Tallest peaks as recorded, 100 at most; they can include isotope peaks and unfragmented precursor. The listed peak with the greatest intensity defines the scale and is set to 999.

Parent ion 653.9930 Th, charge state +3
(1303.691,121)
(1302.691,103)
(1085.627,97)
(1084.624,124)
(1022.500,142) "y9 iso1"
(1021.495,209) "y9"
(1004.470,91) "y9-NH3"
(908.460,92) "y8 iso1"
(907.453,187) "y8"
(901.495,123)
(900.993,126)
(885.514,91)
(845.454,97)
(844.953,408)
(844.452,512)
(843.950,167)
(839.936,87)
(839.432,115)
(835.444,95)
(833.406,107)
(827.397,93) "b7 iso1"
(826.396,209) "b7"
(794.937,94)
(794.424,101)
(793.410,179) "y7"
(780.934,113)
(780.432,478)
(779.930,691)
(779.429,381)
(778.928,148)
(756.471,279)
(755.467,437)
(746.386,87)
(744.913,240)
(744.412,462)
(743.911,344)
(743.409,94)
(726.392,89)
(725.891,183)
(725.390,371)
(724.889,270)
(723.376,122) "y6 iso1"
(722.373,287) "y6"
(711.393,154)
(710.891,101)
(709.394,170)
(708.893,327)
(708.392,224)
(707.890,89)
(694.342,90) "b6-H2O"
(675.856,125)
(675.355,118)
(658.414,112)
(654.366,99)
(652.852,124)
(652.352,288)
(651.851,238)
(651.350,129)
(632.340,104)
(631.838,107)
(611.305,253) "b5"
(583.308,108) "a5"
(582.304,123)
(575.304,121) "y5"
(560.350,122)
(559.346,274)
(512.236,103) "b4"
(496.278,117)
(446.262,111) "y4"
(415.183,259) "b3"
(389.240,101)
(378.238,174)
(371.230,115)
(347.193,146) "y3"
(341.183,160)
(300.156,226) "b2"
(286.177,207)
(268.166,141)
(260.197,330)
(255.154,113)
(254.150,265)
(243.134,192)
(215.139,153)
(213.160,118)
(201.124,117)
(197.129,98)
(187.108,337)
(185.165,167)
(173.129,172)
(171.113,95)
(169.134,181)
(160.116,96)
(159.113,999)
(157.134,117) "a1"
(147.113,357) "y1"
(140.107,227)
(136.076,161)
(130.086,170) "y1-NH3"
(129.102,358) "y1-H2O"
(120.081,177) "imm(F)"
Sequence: K(+56.03)DDPVTNLNNAFEVAEK
P(correct): 90%
Formula: C85H134N22O31; Monoisotopic mass: 1958.9585 Da; Precursor error: -0.7 ppm; Share of listed intensity explained: 22%; Backbone bonds with an ion: 13 of 16; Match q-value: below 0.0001; Source protein: Alpha-actinin-4 (ACTN4, O43707); Position in protein: 217-233

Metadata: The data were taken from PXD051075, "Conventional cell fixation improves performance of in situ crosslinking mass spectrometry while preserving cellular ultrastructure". The study covers Escherichia coli and Homo sapiens. Recorded for this sample: strain: A549; material: cells; treatment: no fixation; dose: 1 mM labeling reagent; time: 30 min labeling; medium: Ham's F-12K with 10% FBS. The proteins underwent trypsin digestion. Instrument: Orbitrap Eclipse (fragmentation by HCD).